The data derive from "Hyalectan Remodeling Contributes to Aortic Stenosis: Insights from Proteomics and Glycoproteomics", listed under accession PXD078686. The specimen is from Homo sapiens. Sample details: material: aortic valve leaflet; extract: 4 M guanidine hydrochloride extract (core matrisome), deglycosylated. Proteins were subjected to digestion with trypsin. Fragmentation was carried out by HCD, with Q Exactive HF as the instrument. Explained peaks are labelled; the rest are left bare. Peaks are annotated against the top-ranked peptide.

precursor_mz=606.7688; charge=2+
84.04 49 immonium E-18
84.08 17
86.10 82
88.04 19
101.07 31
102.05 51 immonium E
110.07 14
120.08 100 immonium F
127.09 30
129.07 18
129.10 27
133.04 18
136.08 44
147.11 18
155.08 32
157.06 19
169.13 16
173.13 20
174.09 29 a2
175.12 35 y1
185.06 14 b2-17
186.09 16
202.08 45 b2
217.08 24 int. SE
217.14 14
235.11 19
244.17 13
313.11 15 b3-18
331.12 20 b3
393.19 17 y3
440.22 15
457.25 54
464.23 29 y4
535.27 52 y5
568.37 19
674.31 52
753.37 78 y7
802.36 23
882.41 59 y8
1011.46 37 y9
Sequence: NSEEFAAAMSR
Confidence: firm
Lower-ranked matches: none
PTMs: none
Chemical formula: C49H77N15O19S
Precursor error: -0.9 ppm
Matched intensity: 51%
Bond coverage: 7 of 10
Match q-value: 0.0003
From protein: Apolipoprotein B-100 (APOB, P04114)
Protein positions: 118-128
Observed mass: 1211.523 Da